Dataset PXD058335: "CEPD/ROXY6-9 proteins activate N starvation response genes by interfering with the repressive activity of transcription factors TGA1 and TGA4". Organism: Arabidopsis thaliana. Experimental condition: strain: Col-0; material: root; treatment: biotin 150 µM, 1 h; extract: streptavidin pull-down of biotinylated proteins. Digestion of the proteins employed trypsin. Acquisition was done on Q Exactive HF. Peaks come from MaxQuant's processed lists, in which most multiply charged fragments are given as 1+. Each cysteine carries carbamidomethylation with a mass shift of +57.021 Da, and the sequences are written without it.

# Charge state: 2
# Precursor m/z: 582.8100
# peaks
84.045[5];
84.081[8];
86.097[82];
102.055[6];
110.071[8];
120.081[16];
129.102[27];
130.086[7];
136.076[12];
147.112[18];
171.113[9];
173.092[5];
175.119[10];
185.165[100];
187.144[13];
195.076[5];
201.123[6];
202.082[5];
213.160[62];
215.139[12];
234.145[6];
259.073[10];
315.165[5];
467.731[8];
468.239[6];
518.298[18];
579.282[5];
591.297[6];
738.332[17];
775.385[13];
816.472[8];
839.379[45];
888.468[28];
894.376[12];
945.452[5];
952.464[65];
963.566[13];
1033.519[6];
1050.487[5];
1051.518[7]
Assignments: 147.112: y1+ +K, 234.145: y2+ +S, 591.297: y5+ +EDL, 738.332: y6+ +M[+15.9949], 839.379: y7+ +T, 952.464: y8+ +L, 213.160: b2+ +LV, 129.102: y1-H2O+, 130.086: y1-NH3+, 775.385: y7-CH4SO+, 888.468: y8-CH4SO+, 467.731: y8-H2O++, 1033.519: y9-H2O+, 185.165: a2+, 187.144: internal LT-CO, 201.123: internal LS, 215.139: internal LT, 84.045: imm. E-H2O, 84.081: imm. K-NH3, 86.097: imm. L/I, 102.055: imm. E
Sequences that fit: {"LVLTM[+15.9949]EDLSK": "high, 99%"}
Modified residues: oxidation on M5
Formula: C50H89N11O18S
Calculated mass: 1163.6108 Da
Precursor mass error: -4.6 ppm
Intensity explained: 76%
Bond coverage: 6 of 9
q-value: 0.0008
Measured neutral mass: 1163.605 Da